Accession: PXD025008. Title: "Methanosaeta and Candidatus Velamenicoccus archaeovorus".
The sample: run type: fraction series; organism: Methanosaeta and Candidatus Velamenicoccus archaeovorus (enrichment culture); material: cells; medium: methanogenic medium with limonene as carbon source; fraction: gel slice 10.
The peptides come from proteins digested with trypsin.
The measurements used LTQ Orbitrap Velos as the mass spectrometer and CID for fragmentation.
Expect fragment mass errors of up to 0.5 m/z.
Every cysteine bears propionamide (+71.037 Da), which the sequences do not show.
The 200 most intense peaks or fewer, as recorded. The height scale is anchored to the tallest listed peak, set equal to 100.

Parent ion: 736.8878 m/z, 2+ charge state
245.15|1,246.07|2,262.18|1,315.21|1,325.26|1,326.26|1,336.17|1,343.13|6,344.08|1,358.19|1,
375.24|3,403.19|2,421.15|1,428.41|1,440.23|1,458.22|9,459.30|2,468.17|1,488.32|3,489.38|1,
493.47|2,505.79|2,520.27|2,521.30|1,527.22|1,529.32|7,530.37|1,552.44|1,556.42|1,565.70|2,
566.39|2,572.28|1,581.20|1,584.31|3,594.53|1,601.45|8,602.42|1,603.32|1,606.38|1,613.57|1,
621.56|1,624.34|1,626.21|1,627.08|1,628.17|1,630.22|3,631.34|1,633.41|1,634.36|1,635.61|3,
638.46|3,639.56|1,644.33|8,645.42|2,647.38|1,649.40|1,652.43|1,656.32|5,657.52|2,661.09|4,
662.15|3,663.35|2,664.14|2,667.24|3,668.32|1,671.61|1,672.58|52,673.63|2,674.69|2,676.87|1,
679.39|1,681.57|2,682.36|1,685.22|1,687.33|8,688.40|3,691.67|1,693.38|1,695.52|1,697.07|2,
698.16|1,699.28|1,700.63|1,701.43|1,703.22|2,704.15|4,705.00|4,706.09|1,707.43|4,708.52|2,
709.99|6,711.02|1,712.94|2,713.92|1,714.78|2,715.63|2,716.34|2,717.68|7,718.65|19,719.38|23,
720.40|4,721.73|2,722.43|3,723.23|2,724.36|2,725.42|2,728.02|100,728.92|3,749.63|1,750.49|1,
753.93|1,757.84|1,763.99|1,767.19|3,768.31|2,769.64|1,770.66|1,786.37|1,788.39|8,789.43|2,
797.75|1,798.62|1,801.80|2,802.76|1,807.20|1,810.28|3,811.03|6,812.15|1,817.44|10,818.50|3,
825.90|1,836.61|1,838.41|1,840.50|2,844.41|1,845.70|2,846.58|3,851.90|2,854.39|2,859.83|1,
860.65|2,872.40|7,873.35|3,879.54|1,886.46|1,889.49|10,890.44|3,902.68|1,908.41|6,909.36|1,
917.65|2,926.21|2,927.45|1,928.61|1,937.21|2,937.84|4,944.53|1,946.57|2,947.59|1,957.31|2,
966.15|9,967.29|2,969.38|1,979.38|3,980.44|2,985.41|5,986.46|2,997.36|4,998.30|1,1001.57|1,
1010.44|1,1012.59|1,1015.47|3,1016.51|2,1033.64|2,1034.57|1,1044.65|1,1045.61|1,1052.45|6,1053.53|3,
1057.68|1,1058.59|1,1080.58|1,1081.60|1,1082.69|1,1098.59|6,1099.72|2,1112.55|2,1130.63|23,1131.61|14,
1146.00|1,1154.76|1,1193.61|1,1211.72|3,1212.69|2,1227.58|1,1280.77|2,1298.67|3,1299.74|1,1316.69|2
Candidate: EGRPSESEILISR [very high]
Molecular formula: C61H105N19O23
Precursor neutral mass: 1471.761 Da
Stretches of unproven order: P4-S5, S7-E8
Peak identities: {"728.02": "precursor-H2O 2+", "672.58": "y12 2+", "1130.63": "y10", "1131.61": "y10 M+1", "817.44": "y7", "644.33": "y11 2+", "601.45": "y5", "872.40": "b8", "1098.59": "b10", "343.13": "b3", "656.32": "b6", "985.41": "b9", "1298.67": "b12", "1211.72": "b11", "873.35": "b8 M+1", "818.50": "y7 M+1", "488.32": "y4", "1015.47": "y9-H2O", "375.24": "y3", "725.42": "b7-H2O", "946.57": "y8", "1112.55": "y10-H2O", "1212.69": "b11 M+1", "1099.72": "b10 M+1", "986.46": "b9 M+1", "657.52": "b6 M+1", "1016.51": "y9-H2O M+1", "1299.74": "b12 M+1", "602.42": "y5 M+1", "947.59": "y8 M+1", "489.38": "y4 M+1"}